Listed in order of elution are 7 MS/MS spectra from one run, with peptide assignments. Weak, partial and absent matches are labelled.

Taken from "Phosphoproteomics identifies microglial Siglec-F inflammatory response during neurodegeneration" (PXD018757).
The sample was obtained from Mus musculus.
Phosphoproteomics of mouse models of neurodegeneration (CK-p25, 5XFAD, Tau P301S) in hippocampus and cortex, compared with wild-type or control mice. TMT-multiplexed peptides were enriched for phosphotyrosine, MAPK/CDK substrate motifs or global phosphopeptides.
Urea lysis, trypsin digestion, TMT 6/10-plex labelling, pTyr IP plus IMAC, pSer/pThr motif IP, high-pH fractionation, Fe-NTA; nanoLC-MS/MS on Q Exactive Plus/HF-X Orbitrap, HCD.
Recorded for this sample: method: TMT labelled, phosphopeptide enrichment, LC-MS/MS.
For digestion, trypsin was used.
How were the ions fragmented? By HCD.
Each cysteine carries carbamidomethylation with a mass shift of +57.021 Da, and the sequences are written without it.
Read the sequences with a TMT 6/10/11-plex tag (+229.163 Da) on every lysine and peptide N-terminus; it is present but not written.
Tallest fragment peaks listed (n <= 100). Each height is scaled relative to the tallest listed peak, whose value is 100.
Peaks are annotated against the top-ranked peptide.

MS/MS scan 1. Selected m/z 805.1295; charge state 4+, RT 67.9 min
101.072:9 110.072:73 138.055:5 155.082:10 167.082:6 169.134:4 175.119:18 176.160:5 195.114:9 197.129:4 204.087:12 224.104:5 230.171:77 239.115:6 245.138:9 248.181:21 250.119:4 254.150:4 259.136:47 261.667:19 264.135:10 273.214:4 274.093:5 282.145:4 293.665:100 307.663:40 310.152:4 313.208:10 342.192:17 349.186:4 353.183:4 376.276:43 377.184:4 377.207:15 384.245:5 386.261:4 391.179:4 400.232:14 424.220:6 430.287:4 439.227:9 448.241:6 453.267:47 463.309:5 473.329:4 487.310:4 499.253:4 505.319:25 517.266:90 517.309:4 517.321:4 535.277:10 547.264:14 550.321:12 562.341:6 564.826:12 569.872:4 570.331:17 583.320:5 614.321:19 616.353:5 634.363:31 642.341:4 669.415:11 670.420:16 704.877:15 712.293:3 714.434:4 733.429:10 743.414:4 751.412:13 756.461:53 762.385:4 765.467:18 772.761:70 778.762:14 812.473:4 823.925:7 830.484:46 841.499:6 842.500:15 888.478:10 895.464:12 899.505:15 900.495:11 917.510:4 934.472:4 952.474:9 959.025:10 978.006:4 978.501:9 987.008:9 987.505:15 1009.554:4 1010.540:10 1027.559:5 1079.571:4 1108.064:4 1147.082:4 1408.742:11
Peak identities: 376.28 y1; 505.32 y2; 634.36 y3; 733.43 y4; 830.48 y5; 377.21 b1; 448.24 b2; 712.29 b4; 487.31 y2-H2O; 616.35 y3-H2O; 812.47 y5-H2O; 899.51 y6-H3PO4; 1027.56 y7-H3PO4; 1408.74 y10-H3PO4; 704.88 y10-H3PO4 2+; 823.93 y12-H3PO4 2+; 987.01 y16-H3PO4 2+; 384.25 b2-CH4SO; 517.27 b3-H3PO4; 614.32 b4-H3PO4; 895.46 b7-H3PO4; 952.47 b8-H3PO4; 264.14 int. PPS-H2O; 282.15 int. PPS; 310.15 int. AHT; 353.18 int. PPSA; 424.22 int. PPSAA; 101.07 imm Q; 110.07 imm H; 230.17 tag ion; 987.51 y16-H3PO4 2+ isotope
What it could be: {"M[Oxidation]AS[Phospho]PPPSGPPSAAHTPFHQS[Phospho]PVEEK": "almost certain"}
Precursor neutral mass: 3216.489 Da; Residues the ladder does not order: S3-P4, P5-S20

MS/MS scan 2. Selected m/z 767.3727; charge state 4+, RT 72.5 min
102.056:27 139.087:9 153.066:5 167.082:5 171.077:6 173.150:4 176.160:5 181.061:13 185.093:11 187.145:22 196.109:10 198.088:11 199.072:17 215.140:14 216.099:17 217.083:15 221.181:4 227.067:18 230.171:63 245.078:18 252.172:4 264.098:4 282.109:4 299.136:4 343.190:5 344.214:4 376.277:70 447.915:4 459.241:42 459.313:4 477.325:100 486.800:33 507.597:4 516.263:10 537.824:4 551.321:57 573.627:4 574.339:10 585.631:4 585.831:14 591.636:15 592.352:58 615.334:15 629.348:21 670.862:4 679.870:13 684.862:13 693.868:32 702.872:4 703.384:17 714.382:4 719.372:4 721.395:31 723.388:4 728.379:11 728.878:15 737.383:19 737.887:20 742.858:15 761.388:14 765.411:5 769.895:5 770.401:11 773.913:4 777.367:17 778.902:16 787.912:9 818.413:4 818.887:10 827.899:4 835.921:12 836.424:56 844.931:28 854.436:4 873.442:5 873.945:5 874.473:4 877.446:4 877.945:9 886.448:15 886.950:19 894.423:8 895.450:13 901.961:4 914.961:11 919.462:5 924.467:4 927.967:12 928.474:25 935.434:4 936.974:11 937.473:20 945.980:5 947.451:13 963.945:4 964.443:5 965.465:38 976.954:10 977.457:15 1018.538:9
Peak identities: 376.28 y1; 477.33 y2; 592.35 y3; 721.40 y4; 836.42 y5; 965.47 y6; 344.21 b1; 459.24 b2; 516.26 b3; 615.33 b4; 486.80 b5 2+; 551.32 b6 2+; 742.86 b9 2+; 459.31 y2-H2O; 574.34 y3-H2O; 703.38 y4-H2O; 818.41 y5-H2O; 947.45 y6-H2O; 585.83 b7-H3PO4 2+; 629.35 b8-H3PO4 2+; 693.87 b9-H3PO4 2+; 737.38 b10-H3PO4 2+; 777.37 b10-H2O 2+; 787.91 b11-H3PO4 2+; 827.90 b11-H2O 2+; 844.93 b12-H3PO4 2+; 895.45 b13-H3PO4 2+; 935.43 b13-H2O 2+; 945.98 b14-H3PO4 2+; 187.15 int. TI-CO; 198.09 int. TN-H2O; 199.07 int. SE-H2O; 215.14 int. TI; 216.10 int. TN; 217.08 int. SE; 227.07 int. ED-H2O; 245.08 int. ED; 102.06 imm E; 230.17 tag ion; 737.89 b10-H3PO4 2+ isotope
What it could be: {"NDGVKES[Phospho]SESTNTTIEDEDTK": "highly likely", "NDGVKESS[Phospho]ESTNTTIEDEDTK": "less likely"}
Same sequence; the site is what is uncertain.
Precursor neutral mass: 3065.462 Da; Residues the ladder does not order: S7-E9, S10-I15

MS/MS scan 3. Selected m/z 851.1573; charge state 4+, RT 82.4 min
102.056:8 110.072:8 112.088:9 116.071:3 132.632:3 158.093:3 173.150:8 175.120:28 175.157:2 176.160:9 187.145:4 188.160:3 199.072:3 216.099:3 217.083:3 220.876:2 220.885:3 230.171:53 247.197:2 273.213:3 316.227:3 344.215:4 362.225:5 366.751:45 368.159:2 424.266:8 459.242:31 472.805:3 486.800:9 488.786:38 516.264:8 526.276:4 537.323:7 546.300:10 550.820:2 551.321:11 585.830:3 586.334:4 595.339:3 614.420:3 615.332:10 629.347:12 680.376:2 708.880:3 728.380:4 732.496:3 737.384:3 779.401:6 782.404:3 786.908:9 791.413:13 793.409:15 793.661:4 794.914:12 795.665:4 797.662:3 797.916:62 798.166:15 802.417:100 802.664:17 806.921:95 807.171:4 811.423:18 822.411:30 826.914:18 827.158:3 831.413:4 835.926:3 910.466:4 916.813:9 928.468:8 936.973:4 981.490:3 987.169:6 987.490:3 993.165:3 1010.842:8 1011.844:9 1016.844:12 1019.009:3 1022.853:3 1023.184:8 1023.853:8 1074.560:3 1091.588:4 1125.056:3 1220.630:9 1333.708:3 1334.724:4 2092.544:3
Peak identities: 175.12 y1; 316.23 y3 2+; 732.50 y4; 366.75 y4 2+; 424.27 y5 2+; 488.79 y6 2+; 1091.59 y7; 546.30 y7 2+; 1220.63 y8; 344.22 b1; 459.24 b2; 516.26 b3; 615.33 b4; 486.80 b5 2+; 551.32 b6 2+; 158.09 y1-NH3; 614.42 y3-NH3; 1074.56 y7-NH3; 708.88 y10-H3PO4 2+; 910.47 y14-H3PO4 2+; 585.83 b7-H3PO4 2+; 629.35 b8-H3PO4 2+; 737.38 b10-H3PO4 2+; 102.06 imm E; 112.09 imm R-NH3; 230.17 tag ion; 586.33 b7-H3PO4 2+ isotope
What it could be: {"NDGVKES[Phospho]SESTNTT[Phospho]IEDEDTKVR": "about even", "NDGVKESS[Phospho]ESTNTT[Phospho]IEDEDTKVR": "less likely", "NDGVKES[Phospho]SEST[Phospho]NTTIEDEDTKVR": "less likely", "NDGVKES[Phospho]SESTNT[Phospho]TIEDEDTKVR": "less likely"}
Same sequence; the site is what is uncertain.
Precursor neutral mass: 3400.600 Da

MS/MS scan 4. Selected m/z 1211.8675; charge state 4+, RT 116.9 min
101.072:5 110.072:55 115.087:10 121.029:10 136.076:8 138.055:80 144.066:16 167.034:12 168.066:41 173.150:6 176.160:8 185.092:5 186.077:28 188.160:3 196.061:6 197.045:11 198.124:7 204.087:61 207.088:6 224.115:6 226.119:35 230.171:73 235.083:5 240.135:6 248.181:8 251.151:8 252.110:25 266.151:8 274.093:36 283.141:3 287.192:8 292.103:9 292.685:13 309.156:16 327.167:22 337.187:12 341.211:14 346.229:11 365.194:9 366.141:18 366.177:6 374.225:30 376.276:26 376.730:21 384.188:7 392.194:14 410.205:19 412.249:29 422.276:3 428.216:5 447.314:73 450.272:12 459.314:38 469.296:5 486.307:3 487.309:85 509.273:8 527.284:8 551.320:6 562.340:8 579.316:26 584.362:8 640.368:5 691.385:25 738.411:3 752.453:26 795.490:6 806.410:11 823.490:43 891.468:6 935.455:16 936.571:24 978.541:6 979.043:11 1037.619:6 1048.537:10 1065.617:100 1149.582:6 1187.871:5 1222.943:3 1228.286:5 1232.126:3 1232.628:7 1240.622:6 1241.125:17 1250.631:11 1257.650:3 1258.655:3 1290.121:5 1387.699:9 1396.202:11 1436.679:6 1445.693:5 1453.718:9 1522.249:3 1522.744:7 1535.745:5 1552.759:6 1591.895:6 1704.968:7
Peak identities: 376.28 y1; 447.31 y2; 562.34 y3; 691.39 y4; 806.41 y5; 935.46 y6; 1048.54 y7; 1149.58 y8; 1250.63 y9; 1552.76 y12; 287.19 b1; 374.23 b2; 487.31 b3; 584.36 b4; 752.45 b6; 823.49 b7; 936.57 b8; 1065.62 b9; 1591.90 b14; 1704.97 b15; 978.54 b17 2+; 1232.63 b31 3+; 337.19 y4-H2O 2+; 1240.62 y19-H3PO4 2+; 1396.20 y22-H3PO4 2+; 1436.68 y22-NH3 2+; 469.30 b3-H2O; 346.23 a2; 459.31 a3; 795.49 a7; 1037.62 a9; 198.12 int. PQ-CO; 224.12 int. HN-CO; 226.12 int. PQ; 240.14 int. PAA; 251.15 int. IH; 252.11 int. HN; 266.15 int. PPA; 309.16 int. PQT-H2O; 327.17 int. PQT; 365.19 int. IHN; 428.22 int. PQTT; 450.27 int. PPAAL; 527.28 int. PQTTV; 579.32 int. PPAALE; 640.37 int. PQTTVI; 101.07 imm Q; 110.07 imm H; 230.17 tag ion; 979.04 b17 2+ isotope; 1241.13 y19-H3PO4 2+ isotope
What it could be: {"GSLPPAALEPQTTVIHNPVDGIKES[Phospho]SDSTNTTIEDEDAK": "about even", "GSLPPAALEPQTTVIHNPVDGIKESS[Phospho]DSTNTTIEDEDAK": "about even", "GSLPPAALEPQTTVIHNPVDGIKESSDS[Phospho]TNTTIEDEDAK": "less likely"}
Same sequence; the site is what is uncertain.
Precursor neutral mass: 4843.441 Da

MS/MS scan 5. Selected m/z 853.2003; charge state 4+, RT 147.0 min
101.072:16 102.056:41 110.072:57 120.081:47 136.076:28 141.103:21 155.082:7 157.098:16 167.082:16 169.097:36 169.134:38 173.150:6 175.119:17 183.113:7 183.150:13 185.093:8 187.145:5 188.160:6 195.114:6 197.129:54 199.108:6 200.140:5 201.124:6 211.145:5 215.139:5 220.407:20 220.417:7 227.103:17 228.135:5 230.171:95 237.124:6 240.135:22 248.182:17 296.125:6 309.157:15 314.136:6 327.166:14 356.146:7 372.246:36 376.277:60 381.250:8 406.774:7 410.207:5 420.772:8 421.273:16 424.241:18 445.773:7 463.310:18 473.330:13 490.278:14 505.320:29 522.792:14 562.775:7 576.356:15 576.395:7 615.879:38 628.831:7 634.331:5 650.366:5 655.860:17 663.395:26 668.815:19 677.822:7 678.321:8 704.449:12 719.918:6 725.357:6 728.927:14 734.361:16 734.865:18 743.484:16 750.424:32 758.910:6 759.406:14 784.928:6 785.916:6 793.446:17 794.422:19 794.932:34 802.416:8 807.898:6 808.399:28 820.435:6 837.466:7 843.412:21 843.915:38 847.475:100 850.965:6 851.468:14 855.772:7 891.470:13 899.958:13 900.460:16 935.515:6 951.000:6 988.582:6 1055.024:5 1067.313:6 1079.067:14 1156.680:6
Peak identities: 376.28 y1; 505.32 y2; 576.36 y3; 663.40 y4; 750.42 y5; 847.48 y6; 424.24 y6 2+; 1156.68 y9; 522.79 b8 2+; 677.82 b10 2+; 734.36 b11 2+; 807.90 b12 2+; 843.41 b13 2+; 899.96 b14 2+; 628.83 b10-H3PO4 2+; 668.82 b10-H2O 2+; 725.36 b11-H2O 2+; 758.91 b12-H3PO4 2+; 794.42 b13-H3PO4 2+; 850.97 b14-H3PO4 2+; 240.14 int. PAA; 296.13 int. SEP-H2O; 314.14 int. SEP; 327.17 int. PAAS; 102.06 imm E; 120.08 imm F; 230.17 tag ion; 678.32 b10 2+ isotope; 734.87 b11 2+ isotope; 843.92 b13 2+ isotope; 900.46 b14 2+ isotope
What it could be: {"RRGSGSVDET[Phospho]LFALPAASEPVIPSSAEK": "more likely than not", "RRGSGS[Phospho]VDETLFALPAASEPVIPSSAEK": "less likely"}
Same sequence; the site is what is uncertain.
Precursor neutral mass: 3408.772 Da

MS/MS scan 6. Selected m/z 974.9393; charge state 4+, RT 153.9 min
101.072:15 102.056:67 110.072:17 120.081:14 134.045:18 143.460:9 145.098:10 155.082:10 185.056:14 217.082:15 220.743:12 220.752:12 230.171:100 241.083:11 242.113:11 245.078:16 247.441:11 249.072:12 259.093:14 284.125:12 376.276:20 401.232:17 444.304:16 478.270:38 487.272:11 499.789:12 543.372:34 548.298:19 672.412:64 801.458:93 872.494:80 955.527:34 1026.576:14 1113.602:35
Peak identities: 134.05 y1; 249.07 y2; 444.30 b2; 543.37 b3; 672.41 b4; 801.46 b5; 872.49 b6; 955.53 b7-H2O; 1026.58 b8-H2O; 1113.60 b9-H3PO4; 217.08 int. SE; 241.08 int. EE-H2O; 245.08 int. DE; 259.09 int. EE; 101.07 imm Q; 102.06 imm E; 230.17 tag ion
What it could be: {"LTVEEATAS[Phospho]VSEGGGLQGISM[Oxidation]KDSDEEDEEDD": "less likely", "LTVEEATASVSEGGGLQGISM[Oxidation]KDS[Phospho]DEEDEEDD": "less likely", "LTVEEATASVSEGGGLQGIS[Phospho]M[Oxidation]KDSDEEDEEDD": "less likely", "LTVEEATASVS[Phospho]EGGGLQGISM[Oxidation]KDSDEEDEEDD": "less likely"}
Same sequence; the site is what is uncertain.
Precursor neutral mass: 3895.728 Da

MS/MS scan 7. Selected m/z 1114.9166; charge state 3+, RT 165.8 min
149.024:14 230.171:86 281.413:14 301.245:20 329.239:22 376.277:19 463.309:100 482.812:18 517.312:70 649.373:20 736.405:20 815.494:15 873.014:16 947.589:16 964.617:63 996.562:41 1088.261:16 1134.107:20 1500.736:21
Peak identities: 376.28 y1; 463.31 y2; 649.37 y4; 736.41 y5; 996.56 y7; 1500.74 y11; 329.24 b1; 964.62 b7-H3PO4; 482.81 b7-H3PO4 2+; 873.01 b15-H3PO4 2+; 301.25 a1; 230.17 tag ion
What it could be: {"VLSPLRS[Phospho]PPLLGSESPYEDFLSADSK": "about even", "VLS[Phospho]PLRSPPLLGSESPYEDFLSADSK": "less likely", "VLSPLRSPPLLGSES[Phospho]PYEDFLSADSK": "less likely"}
Same sequence; the site is what is uncertain.
Precursor neutral mass: 3341.728 Da